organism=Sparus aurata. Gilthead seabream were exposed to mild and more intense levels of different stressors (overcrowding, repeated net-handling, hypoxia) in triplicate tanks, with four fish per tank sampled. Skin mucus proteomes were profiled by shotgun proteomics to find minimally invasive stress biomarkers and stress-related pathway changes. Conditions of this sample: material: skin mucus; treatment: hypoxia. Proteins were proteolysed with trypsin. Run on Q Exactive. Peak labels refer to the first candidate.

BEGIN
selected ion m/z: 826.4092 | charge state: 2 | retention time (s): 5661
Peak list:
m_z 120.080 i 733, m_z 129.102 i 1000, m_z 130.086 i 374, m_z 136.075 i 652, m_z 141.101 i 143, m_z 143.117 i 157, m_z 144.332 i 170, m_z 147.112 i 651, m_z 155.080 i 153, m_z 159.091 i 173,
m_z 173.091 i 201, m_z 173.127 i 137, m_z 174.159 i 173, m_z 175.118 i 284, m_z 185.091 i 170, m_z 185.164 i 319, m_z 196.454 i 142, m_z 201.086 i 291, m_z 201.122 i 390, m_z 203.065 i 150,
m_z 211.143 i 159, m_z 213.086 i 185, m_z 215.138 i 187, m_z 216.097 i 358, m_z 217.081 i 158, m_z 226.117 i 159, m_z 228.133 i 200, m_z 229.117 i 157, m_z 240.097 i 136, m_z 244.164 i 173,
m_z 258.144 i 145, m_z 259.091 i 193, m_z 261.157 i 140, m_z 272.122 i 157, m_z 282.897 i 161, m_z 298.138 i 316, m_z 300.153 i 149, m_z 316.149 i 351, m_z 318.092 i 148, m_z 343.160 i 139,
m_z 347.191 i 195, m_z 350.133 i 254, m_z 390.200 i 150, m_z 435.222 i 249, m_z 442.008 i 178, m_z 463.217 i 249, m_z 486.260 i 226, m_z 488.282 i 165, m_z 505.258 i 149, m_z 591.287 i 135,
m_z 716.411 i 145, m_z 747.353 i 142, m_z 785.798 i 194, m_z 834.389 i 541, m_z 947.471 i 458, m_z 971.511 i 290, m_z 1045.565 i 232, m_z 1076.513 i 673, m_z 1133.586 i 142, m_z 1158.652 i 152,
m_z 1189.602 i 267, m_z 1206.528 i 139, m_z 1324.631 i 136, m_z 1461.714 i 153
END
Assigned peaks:
  147.112 y1+ +K
  347.191 y3+ +AE
  505.258 y5+ +SA
  747.353 y7+ +NQ
  834.389 y8+ +S
  947.471 y9+ +L
  1076.513 y10+ +E
  1189.602 y11+ +L
  201.122 b2+ +LS
  316.149 b3+ +D
  463.217 b4+ +F
  129.102 y1-H2O+
  130.086 y1-NH3+
  258.144 y2-H2O+
  298.138 b3-H2O+
  173.127 a2+
  435.222 a4+
  272.122 internal AAE
  350.133 internal SDF
  390.200 internal FLE
  120.080 immonium F
Best hit: LSDFLELSNQSAAEK
Conf.: very strong, 99%
PTMs: none; Elemental formula: C71H114N18O27; Precursor error: -3.8 ppm; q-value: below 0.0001; From protein: RING-type E3 ubiquitin transferase (ttc3, A0A671ULK9); Location: 1444-1458; Neutral mass: 1650.804 Da; Order taken from the database: L1-S2, N9-Q10, S11-A12, A13-E14